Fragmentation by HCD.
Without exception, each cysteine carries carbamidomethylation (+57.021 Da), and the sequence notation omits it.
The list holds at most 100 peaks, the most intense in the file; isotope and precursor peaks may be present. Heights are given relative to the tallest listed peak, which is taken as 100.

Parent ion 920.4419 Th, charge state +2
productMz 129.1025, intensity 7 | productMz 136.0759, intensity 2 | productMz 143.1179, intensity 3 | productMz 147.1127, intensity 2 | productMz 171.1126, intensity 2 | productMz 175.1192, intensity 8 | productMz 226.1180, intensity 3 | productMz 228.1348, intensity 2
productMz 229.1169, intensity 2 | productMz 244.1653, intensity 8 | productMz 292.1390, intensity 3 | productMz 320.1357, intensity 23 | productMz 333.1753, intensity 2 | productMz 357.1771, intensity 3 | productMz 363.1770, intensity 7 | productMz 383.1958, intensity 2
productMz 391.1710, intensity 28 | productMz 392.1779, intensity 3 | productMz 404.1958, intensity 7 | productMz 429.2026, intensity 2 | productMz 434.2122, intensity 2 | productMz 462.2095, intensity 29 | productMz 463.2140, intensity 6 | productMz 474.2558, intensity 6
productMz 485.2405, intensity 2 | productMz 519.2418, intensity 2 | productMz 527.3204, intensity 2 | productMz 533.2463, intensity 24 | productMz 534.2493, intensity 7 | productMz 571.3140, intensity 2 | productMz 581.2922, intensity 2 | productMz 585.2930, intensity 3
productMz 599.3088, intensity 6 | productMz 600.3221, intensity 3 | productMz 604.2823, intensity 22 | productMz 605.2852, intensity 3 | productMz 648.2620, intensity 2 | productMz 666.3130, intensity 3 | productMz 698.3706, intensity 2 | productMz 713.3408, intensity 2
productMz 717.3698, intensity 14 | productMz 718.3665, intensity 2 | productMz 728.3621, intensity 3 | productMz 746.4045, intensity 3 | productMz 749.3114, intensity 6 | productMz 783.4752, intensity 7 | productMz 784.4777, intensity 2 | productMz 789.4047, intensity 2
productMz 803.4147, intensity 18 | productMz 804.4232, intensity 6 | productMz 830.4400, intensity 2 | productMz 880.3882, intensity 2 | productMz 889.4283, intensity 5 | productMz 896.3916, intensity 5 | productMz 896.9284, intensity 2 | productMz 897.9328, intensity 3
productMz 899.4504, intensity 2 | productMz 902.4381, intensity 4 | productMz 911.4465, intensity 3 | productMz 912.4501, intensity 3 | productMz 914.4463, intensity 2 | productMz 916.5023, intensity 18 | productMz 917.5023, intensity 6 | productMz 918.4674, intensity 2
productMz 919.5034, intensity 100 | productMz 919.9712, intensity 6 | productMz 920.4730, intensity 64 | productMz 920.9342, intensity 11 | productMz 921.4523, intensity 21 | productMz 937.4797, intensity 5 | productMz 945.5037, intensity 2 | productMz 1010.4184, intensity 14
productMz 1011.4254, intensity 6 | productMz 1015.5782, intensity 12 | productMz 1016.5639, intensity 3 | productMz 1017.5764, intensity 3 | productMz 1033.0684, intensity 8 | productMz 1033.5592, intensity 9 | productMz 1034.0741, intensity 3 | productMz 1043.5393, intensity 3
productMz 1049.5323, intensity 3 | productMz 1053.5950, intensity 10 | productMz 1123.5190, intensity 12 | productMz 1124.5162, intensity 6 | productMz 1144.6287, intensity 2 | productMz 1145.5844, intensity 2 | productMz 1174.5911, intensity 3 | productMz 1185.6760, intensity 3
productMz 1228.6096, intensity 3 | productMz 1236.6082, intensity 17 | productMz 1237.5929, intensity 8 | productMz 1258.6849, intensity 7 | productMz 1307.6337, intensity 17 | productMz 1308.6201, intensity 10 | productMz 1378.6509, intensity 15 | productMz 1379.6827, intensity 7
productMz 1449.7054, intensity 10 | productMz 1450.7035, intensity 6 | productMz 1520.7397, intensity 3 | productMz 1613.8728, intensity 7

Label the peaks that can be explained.
ion	m/z
y1	147.1127
y2	244.1653
y3	404.1958
y5	648.2620
y6	749.3114
y7	896.3916
y8	1010.4184
y9	1123.5190
y10	1236.6082
y11	1307.6337
y12	1378.6509
y13	1449.7054
y14	1520.7397
b3	320.1357
b4	391.1710
b5	462.2095
b6	533.2463
b7	604.2823
b8	717.3698
b9	830.4400
y1-H2O	129.1025
b12-H2O	1174.5911
a3	292.1390
a4	363.1770
a5	434.2122
precursor-H2O++	911.4465
internal IN	228.1348
b4 13C	392.1779
b5 13C	463.2140
b6 13C	534.2493
b7 13C	605.2852
b8 13C	718.3665
y8 13C	1011.4254
y9 13C	1124.5162
y13 13C	1450.7035

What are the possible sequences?
[Gln->pyro-Glu]-QAHAAAALINFTEDCPK
Probability correct: 99%

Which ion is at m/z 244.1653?
The ion y2 gives the peak at m/z 244.1653; it corresponds to the last 2 residues (PK), charge 1+.

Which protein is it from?
Importin-5 (IPO5, O00410), residues 459 to 475.